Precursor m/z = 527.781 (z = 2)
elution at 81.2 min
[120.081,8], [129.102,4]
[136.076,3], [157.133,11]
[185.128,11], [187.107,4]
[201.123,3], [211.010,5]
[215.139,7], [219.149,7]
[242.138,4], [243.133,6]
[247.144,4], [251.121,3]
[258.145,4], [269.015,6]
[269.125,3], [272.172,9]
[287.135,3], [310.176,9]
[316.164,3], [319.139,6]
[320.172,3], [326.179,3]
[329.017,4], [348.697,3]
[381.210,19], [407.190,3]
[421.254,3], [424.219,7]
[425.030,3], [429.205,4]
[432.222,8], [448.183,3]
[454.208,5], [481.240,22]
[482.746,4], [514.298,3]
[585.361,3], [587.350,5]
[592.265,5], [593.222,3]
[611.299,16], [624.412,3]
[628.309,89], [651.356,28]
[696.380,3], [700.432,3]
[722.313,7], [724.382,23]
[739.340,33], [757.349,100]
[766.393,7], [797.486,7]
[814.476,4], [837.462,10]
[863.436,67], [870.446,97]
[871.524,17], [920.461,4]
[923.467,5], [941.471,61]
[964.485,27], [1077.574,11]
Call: LAIQ(deam)FGNYK (confidence 99%)
Elemental formula: C50H75N11O14; Monoisotopic mass: 1053.5495 Da; Matched intensity: 41%; Bonds covered: 7 of 8; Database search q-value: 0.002; Source protein: Biglycan (BGN, P21810); Residues: 359-367; Order not fixed by the main ion series: Y8-K9
Fragment ions: [(757.349, "y6"), (628.309, "y5"), (941.471, "y8"), (481.240, "y4"), (185.128, "b2"), (157.133, "a2"), (310.176, "y2"), (120.081, "immonium F"), (424.219, "y3"), (215.139, "IQ(deam)-CO internal"), (243.133, "IQ(deam) internal"), (319.139, "FGN internal"), (129.102, "y1-H2O"), (136.076, "immonium Y"), (448.183, "Q(deam)FGN internal"), (407.190, "y3-NH3")]

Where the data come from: The sample was sourced from Homo sapiens. The sample: material: synovial tissue biopsy; clinical group: rheumatoid arthritis, lymphoid pathotype; treatment: none (treatment-naive); extract: total proteome. Peptides were generated by digestion with trypsin. The peptides were measured on Q Exactive.